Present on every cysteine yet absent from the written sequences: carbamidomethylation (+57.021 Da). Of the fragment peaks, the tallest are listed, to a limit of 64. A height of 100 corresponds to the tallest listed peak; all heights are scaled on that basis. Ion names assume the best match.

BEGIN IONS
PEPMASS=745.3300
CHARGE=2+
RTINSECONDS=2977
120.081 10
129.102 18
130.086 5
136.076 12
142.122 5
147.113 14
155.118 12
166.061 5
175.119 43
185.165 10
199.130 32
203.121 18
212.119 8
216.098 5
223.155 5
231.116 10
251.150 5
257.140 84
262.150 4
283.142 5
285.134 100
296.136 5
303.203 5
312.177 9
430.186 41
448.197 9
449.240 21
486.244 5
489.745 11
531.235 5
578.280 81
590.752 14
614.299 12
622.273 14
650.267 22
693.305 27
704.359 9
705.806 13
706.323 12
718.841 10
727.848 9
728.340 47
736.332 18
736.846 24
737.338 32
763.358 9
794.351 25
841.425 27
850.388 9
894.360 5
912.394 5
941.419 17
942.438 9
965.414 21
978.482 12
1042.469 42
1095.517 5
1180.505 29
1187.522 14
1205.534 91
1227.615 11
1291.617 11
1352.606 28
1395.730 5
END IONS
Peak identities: {"y1 +R": 175.119, "y2 +H": 312.177, "y3 +H": 449.240, "y4 +E": 578.280, "y5 +N(deam)": 693.305, "y6 +T": 794.351, "y7 +F": 941.419, "y8 +T": 1042.469, "y9 +Y": 1205.534, "y10 +F": 1352.606, "b2 +HF": 285.134, "b3 +Y": 448.197, "b7": 912.394, "y9-H2O": 1187.522, "b3-H2O": 430.186, "b4-H2O": 531.235, "a2": 257.140, "p-H2O++": 736.332, "imm(F)": 120.081, "imm(Y)": 136.076}
What it could be:
  HFYTFTN(deam)EHHR	99%
PTMs: deamidation on N7; Backbone bonds with an ion: 10 of 10; From protein: Exosome complex exonuclease RRP44 (DIS3, Q9Y2L1); Precursor neutral mass: 1488.645 Da; Residues the ladder does not order: none

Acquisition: Biological source: Homo sapiens. Conditions of this sample: run type: fraction series; strain: HEK293; material: cells; dose: 250 µg peptide; fraction: 06. Digestion was done with trypsin. These are HCD spectra.